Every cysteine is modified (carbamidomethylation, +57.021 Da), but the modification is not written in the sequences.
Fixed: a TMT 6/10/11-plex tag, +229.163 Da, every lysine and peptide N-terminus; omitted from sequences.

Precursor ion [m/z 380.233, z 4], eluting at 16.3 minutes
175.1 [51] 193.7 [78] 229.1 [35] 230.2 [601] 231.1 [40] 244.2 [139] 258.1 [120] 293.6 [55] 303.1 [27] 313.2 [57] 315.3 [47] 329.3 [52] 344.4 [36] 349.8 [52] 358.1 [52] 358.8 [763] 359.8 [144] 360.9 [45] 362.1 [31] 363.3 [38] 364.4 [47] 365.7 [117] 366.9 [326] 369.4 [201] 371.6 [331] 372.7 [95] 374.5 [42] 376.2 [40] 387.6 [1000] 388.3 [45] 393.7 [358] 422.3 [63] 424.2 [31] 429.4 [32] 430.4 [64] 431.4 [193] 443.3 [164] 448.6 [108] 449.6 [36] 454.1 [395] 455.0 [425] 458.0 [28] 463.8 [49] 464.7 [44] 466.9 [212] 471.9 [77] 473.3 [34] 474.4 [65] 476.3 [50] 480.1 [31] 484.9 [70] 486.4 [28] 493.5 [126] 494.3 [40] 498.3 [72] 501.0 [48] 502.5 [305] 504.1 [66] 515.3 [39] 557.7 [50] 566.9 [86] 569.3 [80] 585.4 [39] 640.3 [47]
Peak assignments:
366.9 y4(2+)
431.4 y5(2+) +E
466.9 y6(2+) +A
502.5 y7(2+) +A
566.9 y8(2+) +E
258.1 b2(2+) +RE
393.7 b5(2+) +AAE
443.3 b6(2+) +V
569.3 b3-NH3
493.5 y7-H2O(2+) or b7(2+)
Ranking: {"REAAEVTRK": "very strong"}
Calculated mass: 1516.9091 Da | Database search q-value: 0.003 | Protein: Cytoplasmic dynein 1 heavy chain 1 (Dync1h1, Q9JHU4) | Protein positions: 3773-3781 | Taxon: Mus musculus | Measured neutral mass: 1516.903 Da | Order not shown by the fragments: T7-K9

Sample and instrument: The biological material was derived from Mus musculus. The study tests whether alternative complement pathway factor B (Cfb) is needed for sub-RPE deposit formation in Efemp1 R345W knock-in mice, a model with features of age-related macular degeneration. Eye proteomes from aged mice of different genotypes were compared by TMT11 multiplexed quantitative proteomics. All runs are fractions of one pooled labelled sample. The proteins underwent trypsin digestion. Acquisition details: instrument Orbitrap Fusion Lumos, fragmentation CID. MS2 resolution: low (0.5 m/z tolerance).